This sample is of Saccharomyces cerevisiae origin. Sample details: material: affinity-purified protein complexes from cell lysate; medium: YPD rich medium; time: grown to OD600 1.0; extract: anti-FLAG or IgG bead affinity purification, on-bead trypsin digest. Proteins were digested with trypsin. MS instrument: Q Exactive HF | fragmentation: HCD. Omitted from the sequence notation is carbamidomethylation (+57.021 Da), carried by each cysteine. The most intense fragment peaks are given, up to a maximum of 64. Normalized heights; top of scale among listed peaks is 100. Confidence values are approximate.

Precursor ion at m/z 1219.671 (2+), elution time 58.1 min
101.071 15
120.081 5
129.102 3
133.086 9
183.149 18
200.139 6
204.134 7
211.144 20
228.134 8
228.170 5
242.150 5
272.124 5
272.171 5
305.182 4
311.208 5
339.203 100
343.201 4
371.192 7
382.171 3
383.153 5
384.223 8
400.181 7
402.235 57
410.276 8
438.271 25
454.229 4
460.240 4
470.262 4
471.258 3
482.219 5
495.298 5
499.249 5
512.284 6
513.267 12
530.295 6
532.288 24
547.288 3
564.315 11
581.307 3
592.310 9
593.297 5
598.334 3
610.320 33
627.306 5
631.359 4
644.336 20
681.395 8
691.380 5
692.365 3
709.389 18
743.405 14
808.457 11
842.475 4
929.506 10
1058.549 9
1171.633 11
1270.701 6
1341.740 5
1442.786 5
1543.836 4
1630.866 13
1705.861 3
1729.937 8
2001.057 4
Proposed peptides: {"PLQVGDVVSTTAVIESVVNQPTGK": "90%"}
Modified residues: none; Elemental formula: C106H180N28O37; Explained intensity: 83%; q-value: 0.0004; Source protein: Fatty acid synthase subunit beta (FAS1, P07149); Protein's organism: Saccharomyces cerevisiae; Precursor neutral mass: 2437.327 Da; Residues the ladder does not order: P1-L2, G23-K24
Peak annotations: {"101.07": "imm Q", "129.10": "y1-H2O", "183.15": "a2", "200.14": "internal QV-CO", "204.13": "y2", "211.14": "b2", "228.13": "internal QV", "242.15": "internal LQ", "272.12": "internal VGD", "305.18": "y3", "311.21": "a3", "339.20": "b3", "371.19": "internal VGDV", "384.22": "y4-H2O", "400.18": "internal QVGD", "402.24": "y4", "410.28": "a4", "438.27": "b4", "495.30": "b5", "512.28": "y5-H2O", "513.27": "y5-NH3", "530.30": "y5", "592.31": "b6-H2O", "593.30": "b6-NH3", "610.32": "b6", "627.31": "y6-NH3", "644.34": "y6", "681.40": "a7", "691.38": "b7-H2O", "692.37": "b7-NH3", "709.39": "b7", "743.41": "y7", "808.46": "b8", "842.48": "y8", "929.51": "y9", "1058.55": "y10", "1171.63": "y11", "1270.70": "y12", "1341.74": "y13", "1442.79": "y14", "1543.84": "y15", "1630.87": "y16", "1729.94": "y17", "2001.06": "y20"}